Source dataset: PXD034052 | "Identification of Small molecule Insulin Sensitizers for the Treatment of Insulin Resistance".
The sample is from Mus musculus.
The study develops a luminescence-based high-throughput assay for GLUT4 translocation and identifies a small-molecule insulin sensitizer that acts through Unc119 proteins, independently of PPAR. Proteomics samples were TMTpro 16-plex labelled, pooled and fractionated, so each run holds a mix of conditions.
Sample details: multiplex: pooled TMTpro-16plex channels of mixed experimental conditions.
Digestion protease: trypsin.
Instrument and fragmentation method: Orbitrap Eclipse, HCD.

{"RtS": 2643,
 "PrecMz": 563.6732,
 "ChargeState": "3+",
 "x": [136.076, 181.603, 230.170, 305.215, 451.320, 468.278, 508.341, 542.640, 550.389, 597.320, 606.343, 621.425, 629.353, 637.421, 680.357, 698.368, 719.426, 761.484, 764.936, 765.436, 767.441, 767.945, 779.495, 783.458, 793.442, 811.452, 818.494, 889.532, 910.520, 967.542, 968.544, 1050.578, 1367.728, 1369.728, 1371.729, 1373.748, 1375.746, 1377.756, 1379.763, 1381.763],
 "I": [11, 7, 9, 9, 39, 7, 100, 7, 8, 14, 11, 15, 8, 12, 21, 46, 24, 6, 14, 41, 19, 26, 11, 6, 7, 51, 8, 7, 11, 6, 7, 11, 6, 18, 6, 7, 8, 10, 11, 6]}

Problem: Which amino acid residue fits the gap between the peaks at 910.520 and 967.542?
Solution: The observed gap, 57.022, agrees with the residue mass of glycine (G), 57.021.

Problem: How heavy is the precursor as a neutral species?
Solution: 1687.998 Da. Working: subtract the proton mass 1.00728 from the m/z, then multiply by 3.

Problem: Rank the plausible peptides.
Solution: [TMTpro]-YETLVGTIGK[TMTpro], firm

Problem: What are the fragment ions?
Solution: 136.076 (immonium Y) | 305.215 (whole tag) | 451.320 (y_1+) | 468.278 (b_1+) | 508.341 (y_2+) | 597.320 (b_2+) | 621.425 (y_3+) | 680.357 (b_3-H2O+) | 698.368 (b_3+) | 761.484 (y_5-H2O+) | 779.495 (y_5+) | 783.458 (a_4+) | 793.442 (b_4-H2O+) | 811.452 (b_4+) | 910.520 (b_5+) | 967.542 (b_6+) | 968.544 (b_6+ M+1) | 1050.578 (b_7-H2O+)

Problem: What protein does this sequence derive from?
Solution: M-phase phosphoprotein 6 (Mphosph6, Q9D1Q1), residues 119 to 128.

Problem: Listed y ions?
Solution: y1, y2, y3 and y5.

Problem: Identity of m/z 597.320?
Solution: For m/z 597.320, the assignment is b_2+: the first 2 residues (YE), charge 1+.

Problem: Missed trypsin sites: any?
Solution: It has none.